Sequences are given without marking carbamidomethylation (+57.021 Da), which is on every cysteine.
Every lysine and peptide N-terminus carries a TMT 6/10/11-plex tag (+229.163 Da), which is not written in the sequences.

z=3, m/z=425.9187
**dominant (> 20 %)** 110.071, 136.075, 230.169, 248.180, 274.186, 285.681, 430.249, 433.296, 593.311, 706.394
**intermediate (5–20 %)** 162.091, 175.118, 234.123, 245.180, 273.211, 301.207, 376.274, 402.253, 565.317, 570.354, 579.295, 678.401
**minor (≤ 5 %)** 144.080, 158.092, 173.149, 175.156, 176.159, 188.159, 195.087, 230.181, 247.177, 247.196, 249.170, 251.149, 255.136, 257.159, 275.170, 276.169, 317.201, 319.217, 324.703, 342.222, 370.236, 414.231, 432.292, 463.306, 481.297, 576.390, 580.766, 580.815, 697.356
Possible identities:
1) AEYLHGK	99%
Elemental formula: C53[13C]8H96N12[15N]2O15; Monoisotopic mass: 1274.7389 Da; Backbone bonds with an ion: 6 of 6; Species: Mus musculus; Measured neutral mass: 1274.734 Da; Residues the ladder does not order: none
Fragment annotation:
| m/z | ion |
|---|---|
| 110.07 | immonium H |
| 433.30 | y2 |
| 430.25 | b2 |
| 593.31 | b3 |
| 230.17 | whole tag |
| 285.68 | y3++ |
| 136.08 | immonium Y |
| 706.39 | b4 |
| 565.32 | a3 |
| 570.35 | y3 |
| 376.27 | y1 |
| 301.21 | b1 |
| 402.25 | a2 |
| 678.40 | a4 |
| 273.21 | a1 |
| 195.09 | HG internal |
| 342.22 | y4++ |
| 251.15 | LH internal |

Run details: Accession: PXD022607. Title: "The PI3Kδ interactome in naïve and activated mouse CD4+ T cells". The sample is from Mus musculus. Sample conditions: material: CD4+ T cell blasts; extract: streptavidin affinity purification; mixed: p110δ-AviTag vs control pull-down, unstimulated vs TCR-stimulated. Proteins were digested with trypsin. How were the spectra acquired? On Q Exactive Plus, using HCD.